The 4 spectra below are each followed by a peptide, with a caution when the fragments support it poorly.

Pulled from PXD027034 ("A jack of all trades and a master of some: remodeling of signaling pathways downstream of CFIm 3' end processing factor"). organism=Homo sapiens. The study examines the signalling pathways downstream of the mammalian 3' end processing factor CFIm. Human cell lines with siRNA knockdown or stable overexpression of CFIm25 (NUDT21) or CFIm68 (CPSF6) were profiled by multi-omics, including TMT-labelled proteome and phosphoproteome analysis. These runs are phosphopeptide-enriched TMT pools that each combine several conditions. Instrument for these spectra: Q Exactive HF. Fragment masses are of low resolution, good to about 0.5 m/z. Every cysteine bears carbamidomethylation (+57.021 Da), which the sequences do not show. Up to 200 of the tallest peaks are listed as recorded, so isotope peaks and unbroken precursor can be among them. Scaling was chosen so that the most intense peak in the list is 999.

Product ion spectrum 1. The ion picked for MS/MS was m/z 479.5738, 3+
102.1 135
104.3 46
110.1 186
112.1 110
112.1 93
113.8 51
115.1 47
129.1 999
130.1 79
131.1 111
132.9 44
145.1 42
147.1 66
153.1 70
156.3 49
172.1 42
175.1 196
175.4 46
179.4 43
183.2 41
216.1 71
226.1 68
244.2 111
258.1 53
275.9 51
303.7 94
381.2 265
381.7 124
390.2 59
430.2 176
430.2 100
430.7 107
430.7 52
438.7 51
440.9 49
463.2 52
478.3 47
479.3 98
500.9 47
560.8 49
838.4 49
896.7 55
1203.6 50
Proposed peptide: NGLKFPTSLHS[+79.9663]R [probable, 85%]; or NGLKFPTS[+79.9663]LHSR [outside chance, 10%]; or NGLKFPT[+79.9663]SLHSR [outside chance, 5%]
Formula: C60H98N19O20P
Precursor neutral mass: 1435.700 Da
Marked peaks, taking the likeliest candidate:
  381.2 y3-H3PO4
  175.1 y1
  110.1 Imm-H
  430.2 y7-H2O++
  381.7 y6-H2O++
  244.2 y2-H3PO4
  172.1 b2

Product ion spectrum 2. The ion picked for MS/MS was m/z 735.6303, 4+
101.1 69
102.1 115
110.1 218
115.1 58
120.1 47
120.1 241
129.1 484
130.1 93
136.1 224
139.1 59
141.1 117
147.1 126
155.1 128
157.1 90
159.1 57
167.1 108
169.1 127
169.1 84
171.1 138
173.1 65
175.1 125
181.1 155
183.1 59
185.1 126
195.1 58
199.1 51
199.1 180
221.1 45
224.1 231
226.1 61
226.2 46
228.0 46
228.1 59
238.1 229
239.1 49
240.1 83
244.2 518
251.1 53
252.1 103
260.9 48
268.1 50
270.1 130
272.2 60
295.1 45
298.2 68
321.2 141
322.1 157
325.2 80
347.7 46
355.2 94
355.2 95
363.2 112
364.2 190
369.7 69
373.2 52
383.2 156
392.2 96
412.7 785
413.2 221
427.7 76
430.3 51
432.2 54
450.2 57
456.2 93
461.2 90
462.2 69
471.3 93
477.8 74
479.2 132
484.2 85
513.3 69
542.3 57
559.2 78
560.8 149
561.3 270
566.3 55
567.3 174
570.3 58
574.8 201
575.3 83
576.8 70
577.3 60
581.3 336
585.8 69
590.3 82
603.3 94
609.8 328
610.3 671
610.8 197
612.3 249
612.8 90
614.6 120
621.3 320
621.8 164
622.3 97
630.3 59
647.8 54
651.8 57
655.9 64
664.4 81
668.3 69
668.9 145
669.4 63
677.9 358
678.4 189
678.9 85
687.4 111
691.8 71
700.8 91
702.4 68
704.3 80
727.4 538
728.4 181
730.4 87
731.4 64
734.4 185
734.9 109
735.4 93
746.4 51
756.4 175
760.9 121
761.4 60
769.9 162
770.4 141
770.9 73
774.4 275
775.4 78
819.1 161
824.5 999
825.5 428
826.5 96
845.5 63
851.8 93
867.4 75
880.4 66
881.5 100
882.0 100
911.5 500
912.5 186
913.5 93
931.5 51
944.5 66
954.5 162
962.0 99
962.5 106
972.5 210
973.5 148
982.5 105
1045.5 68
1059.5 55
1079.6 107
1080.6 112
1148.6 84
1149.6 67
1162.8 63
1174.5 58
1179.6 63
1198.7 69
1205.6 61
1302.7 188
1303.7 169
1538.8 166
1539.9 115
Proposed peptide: unassigned
Precursor neutral mass: 2938.492 Da

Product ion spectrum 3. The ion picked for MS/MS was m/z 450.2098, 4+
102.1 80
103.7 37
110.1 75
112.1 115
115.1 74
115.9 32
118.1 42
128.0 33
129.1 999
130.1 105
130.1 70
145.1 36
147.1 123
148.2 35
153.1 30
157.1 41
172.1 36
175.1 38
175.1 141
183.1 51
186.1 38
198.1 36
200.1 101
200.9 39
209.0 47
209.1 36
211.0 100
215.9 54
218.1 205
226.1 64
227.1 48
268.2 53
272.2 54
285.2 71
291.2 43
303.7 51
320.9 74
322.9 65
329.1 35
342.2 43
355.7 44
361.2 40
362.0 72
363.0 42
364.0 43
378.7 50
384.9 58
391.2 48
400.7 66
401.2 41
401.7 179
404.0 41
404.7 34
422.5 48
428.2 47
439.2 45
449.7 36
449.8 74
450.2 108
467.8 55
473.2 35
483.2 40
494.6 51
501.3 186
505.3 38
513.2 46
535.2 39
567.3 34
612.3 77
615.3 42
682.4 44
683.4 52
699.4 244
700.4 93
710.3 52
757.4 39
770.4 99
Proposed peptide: RDT[+79.9663]GEASAGVAPVSASSR [uncertain, 60%]; or none of these [uncertain, 40%]
Precursor neutral mass: 1796.810 Da
Marked peaks:
  129.1 a1
  699.4 b7-H3PO4
  501.3 y11++
  175.1 y1
  211.0 y4++
  770.4 b8-H3PO4
  700.4 b7-H3PO4 isotope
  612.3 b6-H3PO4
  272.2 b2
  710.3 b6

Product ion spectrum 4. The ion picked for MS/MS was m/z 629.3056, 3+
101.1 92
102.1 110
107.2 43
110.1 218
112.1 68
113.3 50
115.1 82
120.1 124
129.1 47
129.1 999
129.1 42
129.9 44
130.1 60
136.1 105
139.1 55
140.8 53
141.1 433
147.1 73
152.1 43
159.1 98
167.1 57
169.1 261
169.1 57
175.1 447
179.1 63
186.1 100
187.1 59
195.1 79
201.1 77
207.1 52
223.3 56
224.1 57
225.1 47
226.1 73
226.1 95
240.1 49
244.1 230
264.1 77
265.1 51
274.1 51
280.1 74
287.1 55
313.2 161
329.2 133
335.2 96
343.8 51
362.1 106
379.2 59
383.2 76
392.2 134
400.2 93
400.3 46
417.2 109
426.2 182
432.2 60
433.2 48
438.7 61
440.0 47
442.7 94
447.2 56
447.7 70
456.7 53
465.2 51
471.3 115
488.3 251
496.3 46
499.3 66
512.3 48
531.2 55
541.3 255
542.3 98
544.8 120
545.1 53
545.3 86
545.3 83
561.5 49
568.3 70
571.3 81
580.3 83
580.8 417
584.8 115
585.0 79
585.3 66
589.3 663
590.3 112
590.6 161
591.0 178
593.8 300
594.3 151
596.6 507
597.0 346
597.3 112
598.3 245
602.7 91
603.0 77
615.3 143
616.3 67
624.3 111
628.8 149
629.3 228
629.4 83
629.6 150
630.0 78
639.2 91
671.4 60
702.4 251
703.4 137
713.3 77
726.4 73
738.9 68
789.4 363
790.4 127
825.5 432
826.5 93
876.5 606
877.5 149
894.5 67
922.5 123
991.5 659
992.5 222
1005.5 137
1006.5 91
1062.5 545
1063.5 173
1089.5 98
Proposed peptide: RDPQLT[+79.9663]AS[+79.9663]ALLLHYK [uncertain, 45%]; or none of these [uncertain, 55%]
Precursor neutral mass: 1884.895 Da
Marked peaks:
  129.1 a1 or y1-H2O
  596.6 parent-H3PO4+++
  580.8 b14+++
  244.1 a2
  110.1 Imm-H
  136.1 Imm-Y
  639.2 y10++
  147.1 y1
  499.3 y9-H3PO4++
  671.4 b12-H3PO4++
  447.2 y3